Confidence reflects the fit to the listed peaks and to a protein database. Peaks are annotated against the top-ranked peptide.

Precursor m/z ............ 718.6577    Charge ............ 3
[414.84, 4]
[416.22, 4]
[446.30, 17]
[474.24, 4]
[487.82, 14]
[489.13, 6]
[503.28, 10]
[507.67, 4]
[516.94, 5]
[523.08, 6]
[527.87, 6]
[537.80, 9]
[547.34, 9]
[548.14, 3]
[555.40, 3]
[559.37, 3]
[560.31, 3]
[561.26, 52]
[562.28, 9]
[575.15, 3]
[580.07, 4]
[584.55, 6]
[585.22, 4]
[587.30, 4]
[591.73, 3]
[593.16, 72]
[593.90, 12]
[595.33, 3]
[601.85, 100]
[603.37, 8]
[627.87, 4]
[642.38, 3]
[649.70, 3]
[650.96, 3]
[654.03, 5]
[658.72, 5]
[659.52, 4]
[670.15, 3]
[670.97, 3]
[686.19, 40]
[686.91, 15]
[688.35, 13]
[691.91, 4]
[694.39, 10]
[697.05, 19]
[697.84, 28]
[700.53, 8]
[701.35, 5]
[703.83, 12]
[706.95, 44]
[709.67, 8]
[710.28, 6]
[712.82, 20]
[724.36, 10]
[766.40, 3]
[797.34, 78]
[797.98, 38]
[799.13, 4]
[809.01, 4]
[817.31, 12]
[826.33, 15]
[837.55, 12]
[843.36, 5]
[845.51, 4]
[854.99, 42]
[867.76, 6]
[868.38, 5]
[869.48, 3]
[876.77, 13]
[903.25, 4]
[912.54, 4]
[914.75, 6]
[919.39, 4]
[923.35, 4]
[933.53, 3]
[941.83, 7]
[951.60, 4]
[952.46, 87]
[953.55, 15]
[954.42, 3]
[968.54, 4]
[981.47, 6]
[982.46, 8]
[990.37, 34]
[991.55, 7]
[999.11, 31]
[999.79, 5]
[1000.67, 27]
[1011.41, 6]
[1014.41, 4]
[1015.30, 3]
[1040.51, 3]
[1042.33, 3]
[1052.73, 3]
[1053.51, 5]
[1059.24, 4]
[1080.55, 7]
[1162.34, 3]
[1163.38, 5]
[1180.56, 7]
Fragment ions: 503.28: y4 | 817.31: y6 +YE[Cation:Na] | 537.80: y8^2+ +PC[Carbamidomethyl] | 601.85: y9^2+ +Q | 797.34: y12^2+ +YLD | 854.99: y13^2+ +D | 446.30: b2 +[TMT6plex]-TD | 561.26: b3 +D | 724.36: b4 +Y | 837.55: b5 +L | 952.46: b6 +D | 1080.55: b7 +Q | 826.33: b11^2+ | 876.77: b12^2+ +T | 990.37: b14^2+ +IN | 706.95: y11-H2O^2+ | 712.82: p-H2O^3+ | 562.28: b3 iso1 | 953.55: b6 iso1
Peptide: [TMT6plex]-TDDYLDQPC[Carbamidomethyl]YETINR, carrying a sodium ion in place of a proton (+21.982 Da) at an undetermined site (prob. 0.90)
From protein: Rab GDP dissociation inhibitor beta (GDI2, P50395)
Position in protein: 194-208
Neutral mass: 2152.951 Da

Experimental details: Sample source (organism): Homo sapiens. The sample: fraction: 5. Protein cleavage by trypsin. Tandem mass spectra were obtained on Orbitrap Fusion Lumos by means of CID fragmentation. Fragment m/z values are accurate only to about 0.5.